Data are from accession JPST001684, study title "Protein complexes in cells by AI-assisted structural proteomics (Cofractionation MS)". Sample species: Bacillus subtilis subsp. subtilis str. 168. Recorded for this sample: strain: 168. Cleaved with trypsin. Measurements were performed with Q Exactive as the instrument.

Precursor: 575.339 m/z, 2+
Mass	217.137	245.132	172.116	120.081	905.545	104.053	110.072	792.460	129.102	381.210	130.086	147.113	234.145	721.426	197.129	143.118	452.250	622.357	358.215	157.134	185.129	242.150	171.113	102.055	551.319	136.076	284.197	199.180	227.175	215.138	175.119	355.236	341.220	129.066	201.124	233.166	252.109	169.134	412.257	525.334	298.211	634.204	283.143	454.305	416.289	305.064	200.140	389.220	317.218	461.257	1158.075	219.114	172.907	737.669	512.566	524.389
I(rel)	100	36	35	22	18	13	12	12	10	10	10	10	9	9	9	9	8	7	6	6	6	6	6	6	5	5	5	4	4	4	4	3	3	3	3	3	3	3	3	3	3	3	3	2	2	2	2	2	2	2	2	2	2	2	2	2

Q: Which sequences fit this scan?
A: MILAVAVAFSK
How sure: secure, 99%

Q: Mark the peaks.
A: 147.113 y1, 234.145 y2, 381.210 y3, 452.250 y4, 551.319 y5, 622.357 y6, 721.426 y7, 792.460 y8, 905.545 y9, 245.132 b2, 358.215 b3, 129.102 y1-H2O, 130.086 y1-NH3, 217.137 a2, 143.118 internal AV-CO, 157.134 internal LA-CO, 171.113 internal AV, 185.129 internal LA, 199.180 internal IL-CO, 219.114 internal AF, 227.175 internal IL, 242.150 internal AVA, 284.197 internal LAV, 298.211 internal ILA, 341.220 internal AVAV, 355.236 internal LAVA, 389.220 internal AVAF, 104.053 M immonium, 120.081 F immonium

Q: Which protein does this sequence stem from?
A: Pantothenate synthetase (panC, P52998), residues 259 to 269.